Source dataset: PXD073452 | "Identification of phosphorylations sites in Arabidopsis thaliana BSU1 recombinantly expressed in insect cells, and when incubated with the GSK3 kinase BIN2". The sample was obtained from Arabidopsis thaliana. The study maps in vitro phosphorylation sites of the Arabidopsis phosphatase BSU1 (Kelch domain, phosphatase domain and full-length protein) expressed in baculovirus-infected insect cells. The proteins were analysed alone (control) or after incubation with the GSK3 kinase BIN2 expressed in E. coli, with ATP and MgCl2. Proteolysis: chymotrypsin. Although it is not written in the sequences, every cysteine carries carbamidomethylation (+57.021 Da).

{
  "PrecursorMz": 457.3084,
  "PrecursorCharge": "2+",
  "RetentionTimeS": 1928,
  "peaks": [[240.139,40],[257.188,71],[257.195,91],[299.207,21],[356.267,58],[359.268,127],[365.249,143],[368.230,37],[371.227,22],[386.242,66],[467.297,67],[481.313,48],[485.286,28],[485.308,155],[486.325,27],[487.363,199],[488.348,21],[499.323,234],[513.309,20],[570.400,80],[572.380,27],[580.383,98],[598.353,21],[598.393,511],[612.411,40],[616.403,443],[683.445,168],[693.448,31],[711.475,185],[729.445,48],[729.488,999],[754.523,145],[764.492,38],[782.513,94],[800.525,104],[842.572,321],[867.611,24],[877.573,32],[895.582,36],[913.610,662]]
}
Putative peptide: ALLEKKVL
Chance of being right: 99%
Also possible: none in contention
Chemical formula: C43H80N10O11
Calculated monoisotopic mass: 912.6008 Da
Error: +1.6 ppm
Matched intensity: 84%
Backbone bonds with an ion: 7 of 7
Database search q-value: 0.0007
Precursor neutral mass: 912.602 Da
Specificity: one end was not made by the enzyme
Residues the ladder does not order: none
Peak assignments: 729.488 -> y6 | 913.610 -> prec | 598.393 -> y5-H2O | 616.403 -> y5 | 842.572 -> y7 | 499.323 -> LEKK internal | 487.363 -> y4 | 711.475 -> y6-H2O | 683.445 -> b6 | 485.308 -> EKKV internal | 754.523 -> a7 | 365.249 -> y6^2+ | 359.268 -> y3 | 782.513 -> b7 | 257.195 -> KK internal | 386.242 -> EKK internal | 356.267 -> KKV internal | 368.230 -> EKK-H2O internal | 371.227 -> LEK internal